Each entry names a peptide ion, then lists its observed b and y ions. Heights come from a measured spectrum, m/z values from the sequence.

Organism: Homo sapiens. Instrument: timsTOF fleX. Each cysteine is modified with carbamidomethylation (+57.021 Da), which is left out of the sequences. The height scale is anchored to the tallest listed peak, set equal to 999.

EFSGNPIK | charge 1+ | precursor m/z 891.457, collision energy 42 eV
[357.250,999] [y3]
[528.314,396] [y5]
[615.346,462] [y6]
[632.267,768] [b6]
[762.414,454] [y7]

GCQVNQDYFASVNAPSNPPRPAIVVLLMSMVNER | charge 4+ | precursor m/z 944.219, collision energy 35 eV
[445.186,542] [b4]
[517.273,493] [y4]
[648.313,666] [y5]
[735.345,728] [y6]
[866.386,789] [y7]
[961.539,728] [y17^2+]
[1110.603,999] [y20^2+]
[1292.124,752] [b24^2+]
[1296.193,654] [y24^2+]
[1341.658,641] [b25^2+]

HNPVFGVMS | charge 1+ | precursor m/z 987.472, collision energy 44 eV
[252.109,999] [b2]
[448.230,603] [b4]
[540.249,926] [y5]
[595.299,780] [b5]
[736.370,947] [y7]
[751.389,791] [b7]
[850.413,780] [y8]
[882.429,614] [b8]

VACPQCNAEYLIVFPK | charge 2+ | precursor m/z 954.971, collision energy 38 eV
[331.143,435] [b3]
[391.234,999] [y3]
[490.302,305] [y4]
[603.386,318] [y5]
[716.471,188] [y6]
[830.328,363] [b7]
[879.534,551] [y7]
[901.365,58] [b8]
[1008.576,136] [y8]
[1030.408,214] [b9]
[1079.614,65] [y9]
[1193.656,337] [y10]
[1306.555,305] [b11]
[1578.798,428] [y13]

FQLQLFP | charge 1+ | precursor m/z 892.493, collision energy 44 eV
[276.134,799] [b2]
[376.223,487] [y3]
[389.218,669] [b3]
[504.282,999] [y4]
[517.277,573] [b4]
[617.366,348] [y5]
[630.361,730] [b5]
[777.429,565] [b6]

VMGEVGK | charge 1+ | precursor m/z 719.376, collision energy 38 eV
[303.203,586] [y3]
[417.180,999] [b4]
[489.267,651] [y5]
[516.249,412] [b5]
[573.270,504] [b6]
[620.307,376] [y6]

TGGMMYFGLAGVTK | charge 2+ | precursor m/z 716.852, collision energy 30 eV
[248.160,570] [y2]
[347.138,999] [b4]
[347.229,330] [y3]
[475.287,784] [y5]
[478.179,627] [b5]
[641.242,471] [b6]
[645.393,685] [y7]
[788.311,380] [b7]
[792.461,322] [y8]
[955.525,958] [y9]
[958.416,83] [b9]
[1029.453,595] [b10]
[1086.475,520] [b11]
[1086.565,83] [y10]
[1185.543,99] [b12]
[1217.606,380] [y11]
[1274.627,190] [y12]

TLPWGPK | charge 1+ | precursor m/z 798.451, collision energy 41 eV
[301.187,333] [y3]
[312.192,148] [b3]
[487.266,275] [y4]
[498.271,333] [b4]
[555.293,158] [b5]
[584.319,999] [y5]
[697.403,302] [y6]

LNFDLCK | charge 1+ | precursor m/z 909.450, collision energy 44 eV
[307.143,475] [y2]
[420.228,87] [y3]
[490.230,844] [b4]
[535.254,553] [y4]
[603.314,999] [b5]
[682.323,437] [y5]
[763.344,349] [b6]
[796.366,330] [y6]

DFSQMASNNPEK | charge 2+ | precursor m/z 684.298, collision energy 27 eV
[373.208,504] [y3]
[478.193,468] [b4]
[487.251,315] [y4]
[609.234,207] [b5]
[680.271,999] [b6]
[688.326,414] [y6]
[759.363,774] [y7]
[890.404,513] [y8]
[1018.462,585] [y9]
[1105.494,387] [y10]

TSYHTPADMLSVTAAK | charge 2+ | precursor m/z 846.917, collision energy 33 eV
[489.209,599] [b4]
[576.335,505] [y6]
[590.257,999] [b5]
[687.310,526] [b6]
[689.419,589] [y7]
[873.374,147] [b8]
[1103.577,505] [y11]
[1204.624,505] [y12]

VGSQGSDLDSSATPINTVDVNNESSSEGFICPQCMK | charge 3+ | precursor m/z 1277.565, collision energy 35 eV
[516.241,356] [b6]
[635.275,780] [y10^2+]
[663.295,575] [y5]
[823.326,726] [y6]
[859.379,465] [b9]
[936.410,808] [y7]
[944.387,931] [y16^2+]
[1104.480,726] [b12]
[1205.528,424] [b13]
[1208.514,506] [y21^2+]
[1313.583,999] [y23^2+]
[1356.574,123] [y11]
[1364.107,602] [y24^2+]
[1443.607,547] [y12]
[1486.657,671] [y27^2+]